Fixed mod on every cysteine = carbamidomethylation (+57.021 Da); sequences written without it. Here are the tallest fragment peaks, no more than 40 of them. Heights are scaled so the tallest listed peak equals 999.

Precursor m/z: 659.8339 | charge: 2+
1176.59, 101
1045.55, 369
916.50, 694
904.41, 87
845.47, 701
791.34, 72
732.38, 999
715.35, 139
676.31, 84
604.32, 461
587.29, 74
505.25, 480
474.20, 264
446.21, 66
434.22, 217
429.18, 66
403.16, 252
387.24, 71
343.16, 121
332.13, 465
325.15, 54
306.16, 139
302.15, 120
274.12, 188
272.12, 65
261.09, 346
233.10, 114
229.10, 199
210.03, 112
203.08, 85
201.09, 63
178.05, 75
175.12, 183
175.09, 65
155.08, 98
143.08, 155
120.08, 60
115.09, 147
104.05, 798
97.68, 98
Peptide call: AAMEAIQVAQMR (firm, 99%)
Mods: none
Chemical formula: C54H95N17O17S2
Monoisotopic mass: 1317.6533 Da
Precursor mass error: -0.1 ppm
Intensity explained: 83%
Bond coverage: 10 of 11
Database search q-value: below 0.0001
From protein: Uncharacterized protein (LtaPh_2209500, A0A640KGX4)
Species: Leishmania tarentolae
Explained peaks:
1176.59, 101 "y10"
1045.55, 369 "y9"
916.50, 694 "y8"
904.41, 87 "?"
845.47, 701 "y7"
791.34, 72 "?"
732.38, 999 "y6"
715.35, 139 "?"
676.31, 84 "?"
604.32, 461 "y5"
587.29, 74 "b6"
505.25, 480 "y4"
474.20, 264 "b5"
446.21, 66 "a5"
434.22, 217 "y3"
429.18, 66 "?"
403.16, 252 "b4"
387.24, 71 "?"
343.16, 121 "?"
332.13, 465 "internal-AME"
325.15, 54 "?"
306.16, 139 "y2"
302.15, 120 "?"
274.12, 188 "b3"
272.12, 65 "?"
261.09, 346 "internal-ME"
233.10, 114 "internal-ME-CO"
229.10, 199 "?"
210.03, 112 "?"
203.08, 85 "internal-AM"
201.09, 63 "internal-EA"
178.05, 75 "?"
175.12, 183 "y1"
175.09, 65 "internal-AM-CO"
155.08, 98 "?"
143.08, 155 "b2"
120.08, 60 "?"
115.09, 147 "a2"
104.05, 798 "M immonium"
97.68, 98 "?"

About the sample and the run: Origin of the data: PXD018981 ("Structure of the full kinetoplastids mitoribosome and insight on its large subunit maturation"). The study's record names Leishmania tarentolae and Trypanosoma cruzi cruzi. Enzyme: trypsin. The peptide ions were fragmented by HCD; the mass spectrometer was Q Exactive.